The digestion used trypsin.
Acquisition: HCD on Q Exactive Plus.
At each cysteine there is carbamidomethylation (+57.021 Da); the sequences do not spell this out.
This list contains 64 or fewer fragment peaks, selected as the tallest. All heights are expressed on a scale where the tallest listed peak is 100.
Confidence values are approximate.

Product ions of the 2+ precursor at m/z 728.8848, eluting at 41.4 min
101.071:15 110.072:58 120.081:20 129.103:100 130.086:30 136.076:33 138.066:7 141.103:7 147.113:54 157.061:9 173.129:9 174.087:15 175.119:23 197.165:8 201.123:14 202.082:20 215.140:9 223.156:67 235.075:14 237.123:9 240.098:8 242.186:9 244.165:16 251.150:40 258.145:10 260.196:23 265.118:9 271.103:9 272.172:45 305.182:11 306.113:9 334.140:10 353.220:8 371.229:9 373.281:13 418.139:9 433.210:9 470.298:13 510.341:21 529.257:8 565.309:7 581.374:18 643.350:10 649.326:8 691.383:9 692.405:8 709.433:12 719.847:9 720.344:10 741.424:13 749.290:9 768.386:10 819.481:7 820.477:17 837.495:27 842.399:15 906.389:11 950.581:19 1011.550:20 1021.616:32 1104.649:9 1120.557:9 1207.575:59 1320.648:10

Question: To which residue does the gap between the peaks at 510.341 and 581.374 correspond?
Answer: For a gap of 71.033, the match is alanine (A), with residue mass 71.037.

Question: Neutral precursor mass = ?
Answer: Subtract 1.00728 from the m/z and multiply the result by 2: 1455.755 Da.

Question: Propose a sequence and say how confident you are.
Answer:
1) NSSM[Oxidation]ALQQAHLLK, 0.99

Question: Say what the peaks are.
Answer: 147.113 is y1, 260.196 is y2, 373.281 is y3, 510.341 is y4, 581.374 is y5, 709.433 is y6, 837.495 is y7, 950.581 is y8, 1021.616 is y9, 202.082 is b2, 129.103 is y1-H2O, 130.086 is y1-NH3, 242.186 is y2-H2O, 692.405 is y6-NH3, 820.477 is y7-NH3, 1104.649 is y10-CH4SO, 271.103 is b3-H2O, 418.139 is b4-H2O, 174.087 is a2, 306.113 is internal-SM[Oxidation]A, 101.071 is imm Q, 110.072 is imm H

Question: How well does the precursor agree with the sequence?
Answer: The error is +3.2 ppm, given a calculated m/z of 728.8825.

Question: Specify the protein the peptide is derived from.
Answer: Huntingtin (HTT, P42858), residues 619 to 631.

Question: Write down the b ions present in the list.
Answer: b2.